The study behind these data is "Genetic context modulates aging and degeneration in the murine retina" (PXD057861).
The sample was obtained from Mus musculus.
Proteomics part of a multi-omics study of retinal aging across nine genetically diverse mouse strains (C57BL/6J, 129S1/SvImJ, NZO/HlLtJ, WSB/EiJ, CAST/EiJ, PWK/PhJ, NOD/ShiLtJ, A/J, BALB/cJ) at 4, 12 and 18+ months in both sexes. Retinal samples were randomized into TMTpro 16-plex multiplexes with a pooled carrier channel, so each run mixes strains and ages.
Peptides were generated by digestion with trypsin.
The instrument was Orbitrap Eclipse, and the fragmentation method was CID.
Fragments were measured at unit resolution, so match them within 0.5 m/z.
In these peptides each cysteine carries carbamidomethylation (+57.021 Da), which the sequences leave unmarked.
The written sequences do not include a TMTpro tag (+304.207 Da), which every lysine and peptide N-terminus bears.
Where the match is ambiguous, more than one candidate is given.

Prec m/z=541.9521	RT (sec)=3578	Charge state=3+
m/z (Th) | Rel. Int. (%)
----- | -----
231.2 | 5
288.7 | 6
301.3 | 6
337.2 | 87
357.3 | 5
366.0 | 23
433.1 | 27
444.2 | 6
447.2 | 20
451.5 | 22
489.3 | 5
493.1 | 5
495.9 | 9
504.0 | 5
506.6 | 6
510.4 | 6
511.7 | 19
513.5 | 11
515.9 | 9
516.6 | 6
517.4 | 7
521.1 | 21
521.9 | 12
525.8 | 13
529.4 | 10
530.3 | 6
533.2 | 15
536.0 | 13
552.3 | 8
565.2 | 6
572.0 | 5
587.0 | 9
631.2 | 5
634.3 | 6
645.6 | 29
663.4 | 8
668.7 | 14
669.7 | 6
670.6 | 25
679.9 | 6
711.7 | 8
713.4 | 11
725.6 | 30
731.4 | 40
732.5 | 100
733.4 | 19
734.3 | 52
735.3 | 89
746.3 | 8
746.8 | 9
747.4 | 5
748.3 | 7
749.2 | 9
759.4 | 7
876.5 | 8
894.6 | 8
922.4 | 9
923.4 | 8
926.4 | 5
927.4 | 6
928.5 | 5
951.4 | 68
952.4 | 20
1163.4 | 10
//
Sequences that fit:
1. RPDGYPIWCR - firm
Modifications: only the fixed ones
Chemical formula: C67[13C]7H111N19[15N]2O18S
Calculated monoisotopic mass: 1622.8312 Da
Intensity explained: 42%
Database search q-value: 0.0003
Source protein: Telomeric repeat-binding factor 2-interacting protein 1 (Terf2ip, Q91VL8)
Organism: Mus musculus
Neutral mass: 1622.834 Da
Labelled peaks: 521.1 is y(3), 634.3 is y(4), 731.4 is y(5), 894.6 is y(6), 951.4 is y(7), 1163.4 is y(9), 231.2 is b(1)^2, 337.2 is b(3)^2, 447.2 is b(5)^2, 495.9 is b(6)^2, 552.3 is b(7)^2, 645.6 is b(8)^2, 725.6 is b(9)^2, 504.0 is y(3)-17, 713.4 is b(4)-17, 433.1 is a(1), 366.0 is y(5)^2 or b(4)^2, 536.0 is precursor-18^3, 952.4 is y(7) 13C